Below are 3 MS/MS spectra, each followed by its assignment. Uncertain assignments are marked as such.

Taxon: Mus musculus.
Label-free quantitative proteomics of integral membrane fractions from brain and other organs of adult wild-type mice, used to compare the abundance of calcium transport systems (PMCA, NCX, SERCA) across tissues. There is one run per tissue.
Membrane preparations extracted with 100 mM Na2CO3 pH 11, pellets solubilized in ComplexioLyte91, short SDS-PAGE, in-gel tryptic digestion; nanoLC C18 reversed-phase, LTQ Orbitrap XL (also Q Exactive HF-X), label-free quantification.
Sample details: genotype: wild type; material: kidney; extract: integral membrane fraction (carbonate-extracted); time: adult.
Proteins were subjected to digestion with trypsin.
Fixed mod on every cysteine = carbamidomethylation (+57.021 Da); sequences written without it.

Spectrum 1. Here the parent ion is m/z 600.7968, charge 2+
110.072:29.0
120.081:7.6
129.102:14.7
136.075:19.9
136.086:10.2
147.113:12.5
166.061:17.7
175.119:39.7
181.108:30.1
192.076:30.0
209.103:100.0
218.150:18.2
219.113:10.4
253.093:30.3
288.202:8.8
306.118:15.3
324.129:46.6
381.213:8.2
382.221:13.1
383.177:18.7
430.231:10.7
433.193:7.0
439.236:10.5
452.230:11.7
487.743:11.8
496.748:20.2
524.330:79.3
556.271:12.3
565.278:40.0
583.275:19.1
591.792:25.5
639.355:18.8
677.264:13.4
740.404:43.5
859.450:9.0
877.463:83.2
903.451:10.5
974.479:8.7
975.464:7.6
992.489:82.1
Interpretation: AHDHTDHVIR
P(correct): 0.99
Annotated peaks: y1 (175.119), y2 (288.202), y4 (524.330), y5 (639.355), y6 (740.404), y7 (877.463), y7^2+ (439.236), y8 (992.489), y8^2+ (496.748), y9^2+ (565.278), b2 (209.103), b3 (324.129), b6 (677.264), y7-18 (859.450), y7-18^2+ (430.231), y8-18 (974.479), y8-17 (975.464), y8-18^2+ (487.743), y9-18^2+ (556.271), b3-18 (306.118), a2 (181.108), precursor-18^2+ (591.792), internal-HD (253.093), immonium H (110.072)

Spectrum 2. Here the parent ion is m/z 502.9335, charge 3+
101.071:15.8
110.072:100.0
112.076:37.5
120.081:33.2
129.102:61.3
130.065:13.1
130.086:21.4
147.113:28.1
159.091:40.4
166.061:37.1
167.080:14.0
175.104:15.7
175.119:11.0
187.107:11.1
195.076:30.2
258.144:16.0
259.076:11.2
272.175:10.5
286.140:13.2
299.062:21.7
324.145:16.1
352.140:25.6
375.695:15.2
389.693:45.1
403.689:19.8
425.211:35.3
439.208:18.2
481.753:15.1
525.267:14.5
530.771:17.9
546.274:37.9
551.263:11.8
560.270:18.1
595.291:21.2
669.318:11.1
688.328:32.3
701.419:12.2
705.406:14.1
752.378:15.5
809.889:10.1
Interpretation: (fo)-HWLFGHALEIQK
P(correct): 0.80
Competing matches: something else 0.20
Annotated peaks: y1 (147.113), y6 (701.419), b1 (166.061), b2 (352.140), b5 (669.318), b6^2+ (403.689), b7^2+ (439.208), b9^2+ (560.270), y1-18 (129.102), y1-17 (130.086), y2-17 (258.144), b9-18^2+ (551.263), a2 (324.145), immonium Q (101.071), immonium H (110.072), immonium F (120.081), immonium W (159.091)

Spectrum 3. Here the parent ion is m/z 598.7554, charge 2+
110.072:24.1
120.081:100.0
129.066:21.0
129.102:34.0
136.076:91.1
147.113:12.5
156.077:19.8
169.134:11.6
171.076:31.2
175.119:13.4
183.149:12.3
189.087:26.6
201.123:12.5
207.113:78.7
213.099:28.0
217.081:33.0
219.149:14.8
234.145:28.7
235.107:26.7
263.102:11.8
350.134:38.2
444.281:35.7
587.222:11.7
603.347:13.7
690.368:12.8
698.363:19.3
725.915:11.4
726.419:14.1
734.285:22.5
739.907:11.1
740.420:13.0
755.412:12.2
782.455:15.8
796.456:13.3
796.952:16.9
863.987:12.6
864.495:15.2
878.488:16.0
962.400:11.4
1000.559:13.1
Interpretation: SFDIFCDVGH
P(correct): 0.99
Annotated peaks: y1 (156.077), y2 (213.099), y5 (587.222), y6 (734.285), y8 (962.400), b2 (235.107), b3 (350.134), a2 (207.113), immonium H (110.072), immonium F (120.081)